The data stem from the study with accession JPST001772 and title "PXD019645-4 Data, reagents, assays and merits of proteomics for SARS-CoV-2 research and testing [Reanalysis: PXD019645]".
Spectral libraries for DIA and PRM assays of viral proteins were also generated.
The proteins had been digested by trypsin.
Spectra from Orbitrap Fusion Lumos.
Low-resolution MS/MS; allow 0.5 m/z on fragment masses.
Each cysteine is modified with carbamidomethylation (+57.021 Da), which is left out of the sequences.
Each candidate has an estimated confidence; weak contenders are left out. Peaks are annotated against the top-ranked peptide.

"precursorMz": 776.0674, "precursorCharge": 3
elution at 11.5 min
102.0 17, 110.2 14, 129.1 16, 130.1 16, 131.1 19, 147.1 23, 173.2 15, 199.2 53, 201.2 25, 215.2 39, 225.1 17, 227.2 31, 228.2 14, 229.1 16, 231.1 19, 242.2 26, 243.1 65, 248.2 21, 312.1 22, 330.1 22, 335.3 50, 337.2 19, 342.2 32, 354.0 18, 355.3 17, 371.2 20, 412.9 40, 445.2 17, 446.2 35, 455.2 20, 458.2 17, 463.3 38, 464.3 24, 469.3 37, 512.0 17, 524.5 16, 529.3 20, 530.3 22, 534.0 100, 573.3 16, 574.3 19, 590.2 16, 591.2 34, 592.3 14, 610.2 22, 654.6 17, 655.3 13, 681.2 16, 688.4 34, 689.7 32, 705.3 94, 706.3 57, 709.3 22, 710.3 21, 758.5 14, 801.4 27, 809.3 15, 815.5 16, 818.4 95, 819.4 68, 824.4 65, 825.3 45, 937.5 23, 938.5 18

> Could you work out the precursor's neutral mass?
First m/z − 1.00728, then × 3: 2325.180 Da.

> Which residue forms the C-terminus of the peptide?
K, lysine.

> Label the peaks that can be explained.
147.1 y1 +K | 335.3 y3 +ST | 463.3 y4 +Q | 591.2 y5 +Q | 705.3 y6 +N | 818.4 y7 +L | 809.3 y14²⁺ | 337.2 b3 +KHA | 610.2 b6 +ASD | 709.3 b7 +V | 355.3 b7²⁺ | 824.4 b8 +D | 412.9 b8²⁺ | 937.5 b9 +L | 469.3 b9²⁺ | 534.0 b10²⁺ +E | 590.2 b11²⁺ +I | 655.3 b12²⁺ +E | 129.1 y1-H2O | 130.1 y1-NH3 | 231.1 y2-NH3 | 445.2 y4-H2O | 801.4 y7-NH3 | 248.2 y2 or b5²⁺ | 574.3 y10²⁺ or y5-NH3 | 110.2 Imm-H

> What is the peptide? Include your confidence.
KHAASDVDLEIESLLNQQSTK (99%)

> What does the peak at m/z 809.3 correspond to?
The peak at m/z 809.3 is y14²⁺: the last 14 residues (DLEIESLLNQQSTK), charge 2+.

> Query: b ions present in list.
b3, b6, b7, b8, b9, b10, b11 and b12.

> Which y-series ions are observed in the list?
y1, y3, y4, y5, y6, y7 and y14.

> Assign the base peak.
m/z 534.0 represents b10²⁺, namely the first 10 residues (KHAASDVDLE), charge 2+.